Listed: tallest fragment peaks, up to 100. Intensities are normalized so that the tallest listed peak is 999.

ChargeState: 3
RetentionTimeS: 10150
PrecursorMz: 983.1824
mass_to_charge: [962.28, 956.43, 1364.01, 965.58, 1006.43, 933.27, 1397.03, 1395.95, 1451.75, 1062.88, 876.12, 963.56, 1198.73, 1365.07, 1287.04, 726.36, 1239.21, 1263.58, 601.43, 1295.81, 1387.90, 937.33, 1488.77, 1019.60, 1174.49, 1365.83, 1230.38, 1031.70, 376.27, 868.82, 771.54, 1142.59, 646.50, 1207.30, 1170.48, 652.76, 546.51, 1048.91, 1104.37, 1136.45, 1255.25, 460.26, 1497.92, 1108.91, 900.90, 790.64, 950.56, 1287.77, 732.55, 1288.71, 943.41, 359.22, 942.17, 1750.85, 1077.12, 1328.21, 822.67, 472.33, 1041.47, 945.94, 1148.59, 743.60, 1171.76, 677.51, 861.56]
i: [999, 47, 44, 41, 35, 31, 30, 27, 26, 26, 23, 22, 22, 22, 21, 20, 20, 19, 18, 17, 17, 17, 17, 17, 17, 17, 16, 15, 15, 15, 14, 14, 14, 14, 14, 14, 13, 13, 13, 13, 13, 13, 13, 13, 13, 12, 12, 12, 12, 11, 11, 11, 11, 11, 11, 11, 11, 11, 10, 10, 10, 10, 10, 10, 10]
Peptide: (tmt)-EIEMASEERPPAQALEIM(ox)MGLK(tmt) [very likely] or (tmt)-EIEMASEERPPAQALEIMM(ox)GLK(tmt) [long shot]
Modified residues: a TMT 6/10/11-plex tag on the N-terminus, oxidation on M18 and a TMT 6/10/11-plex tag on K22
Molecular formula: C121[13C]8H217N29[15N]2O40S3
Calculated mass: 2946.5270 Da
Precursor error: -0.6 ppm
Backbone bonds with an ion: 2 of 21
Protein match: Microtubule-associated protein 4 (MAP4, P27816)
Stretches of unproven order: E1-E16, M18-K22
Peaks accounted for under the best match: 876.12 is b14-H2O^2; 1006.43 is b16^2; 1062.88 is b17^2

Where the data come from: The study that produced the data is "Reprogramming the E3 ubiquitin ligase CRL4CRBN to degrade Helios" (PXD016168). Sample source (organism): Homo sapiens. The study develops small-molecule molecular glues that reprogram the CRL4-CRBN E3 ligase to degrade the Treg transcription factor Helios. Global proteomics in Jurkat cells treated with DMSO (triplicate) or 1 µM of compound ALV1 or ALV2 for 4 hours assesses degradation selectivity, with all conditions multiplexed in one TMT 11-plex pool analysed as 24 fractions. Sample details: run type: fraction series; strain: Jurkat; material: cells; health: T-cell acute lymphoblastic leukemia cell line; time: 4 hours; tmt channels: vehicle (DMSO) x3, ALV1 1 µM, ALV2 1 µM; fraction: 12. The digest was prepared with trypsin. Note that the data were acquired on Orbitrap Fusion Lumos with CID fragmentation. Expect fragment mass errors of up to 0.5 m/z.